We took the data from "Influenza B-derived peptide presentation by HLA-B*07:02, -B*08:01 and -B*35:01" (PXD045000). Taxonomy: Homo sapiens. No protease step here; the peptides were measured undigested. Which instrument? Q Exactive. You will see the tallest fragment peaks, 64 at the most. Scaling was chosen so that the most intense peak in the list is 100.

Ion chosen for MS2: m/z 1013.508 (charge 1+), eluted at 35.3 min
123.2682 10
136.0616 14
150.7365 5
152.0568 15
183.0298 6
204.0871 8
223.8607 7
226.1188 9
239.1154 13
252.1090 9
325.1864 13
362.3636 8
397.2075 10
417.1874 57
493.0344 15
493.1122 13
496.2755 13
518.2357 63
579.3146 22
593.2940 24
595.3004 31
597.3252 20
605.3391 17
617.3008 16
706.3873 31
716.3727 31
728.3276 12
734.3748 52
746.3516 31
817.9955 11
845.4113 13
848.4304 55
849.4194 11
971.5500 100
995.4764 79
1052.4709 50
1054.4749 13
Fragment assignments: y3 +HNF = 417.1874; y4 +T = 518.2357; y5 +V = 617.3008; y6 +E = 746.3516; y7 +V = 845.4113; b4 = 397.2075; b5 +V = 496.2755; b6 +T = 597.3252; b7 +H = 734.3748; b8 +N = 848.4304; y6-H2O = 728.3276; b6-H2O = 579.3146; b7-H2O = 716.3727; a7 = 706.3873; prec-H2O = 995.4764; int(TH) = 239.1154; int(HN) = 252.1090
Top candidate: APVEVTHNF - very high
PTMs: none
Monoisotopic mass: 1012.4978 Da
Share of listed intensity explained: 58%
Backbone bonds with an ion: 7 of 8
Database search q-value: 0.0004
Species: Homo sapiens
Order taken from the database: A1-P2